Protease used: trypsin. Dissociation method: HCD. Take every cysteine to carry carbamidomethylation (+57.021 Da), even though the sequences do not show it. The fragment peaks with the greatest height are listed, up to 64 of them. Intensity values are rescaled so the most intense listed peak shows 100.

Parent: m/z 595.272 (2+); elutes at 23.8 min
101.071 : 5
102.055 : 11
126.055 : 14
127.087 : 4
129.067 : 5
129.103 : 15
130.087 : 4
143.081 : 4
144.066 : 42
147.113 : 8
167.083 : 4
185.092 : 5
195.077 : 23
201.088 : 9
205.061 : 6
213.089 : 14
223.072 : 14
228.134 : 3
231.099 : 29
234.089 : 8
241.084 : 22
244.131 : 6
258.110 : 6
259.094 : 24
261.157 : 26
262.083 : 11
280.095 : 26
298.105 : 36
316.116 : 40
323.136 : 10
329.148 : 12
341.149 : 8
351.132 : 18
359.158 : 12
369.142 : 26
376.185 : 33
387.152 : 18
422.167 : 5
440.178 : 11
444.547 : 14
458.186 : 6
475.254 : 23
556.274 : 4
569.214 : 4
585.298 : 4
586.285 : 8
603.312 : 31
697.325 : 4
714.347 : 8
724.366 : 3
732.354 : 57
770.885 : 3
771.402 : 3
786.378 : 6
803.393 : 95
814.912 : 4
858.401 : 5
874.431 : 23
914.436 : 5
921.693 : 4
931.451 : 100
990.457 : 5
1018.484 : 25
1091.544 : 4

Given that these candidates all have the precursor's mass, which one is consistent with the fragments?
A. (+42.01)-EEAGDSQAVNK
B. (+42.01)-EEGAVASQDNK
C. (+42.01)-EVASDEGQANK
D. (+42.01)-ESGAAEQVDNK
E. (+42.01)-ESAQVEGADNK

Candidate D: (+42.01)-ESGAAEQVDNK.

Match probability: 99%
Fragment ions: 101.071 imm Q, 102.055 imm E, 129.067 int(GA), 129.103 y1-H2O, 130.087 y1-NH3, 143.081 int(AA), 144.066 a1, 147.113 y1, 201.088 int(AE), 228.134 int(QV), 231.099 a2, 241.084 b2-H2O, 244.131 y2-NH3, 258.110 int(EQ), 259.094 b2, 261.157 y2, 298.105 b3-H2O, 316.116 b3, 329.148 int(AEQ), 359.158 y3-NH3, 369.142 b4-H2O, 376.185 y3, 387.152 b4, 440.178 b5-H2O, 458.186 b5, 475.254 y4, 585.298 y5-H2O, 586.285 y5-NH3, 603.312 y5, 714.347 y6-H2O, 732.354 y6, 803.393 y7, 874.431 y8, 931.451 y9, 1018.484 y10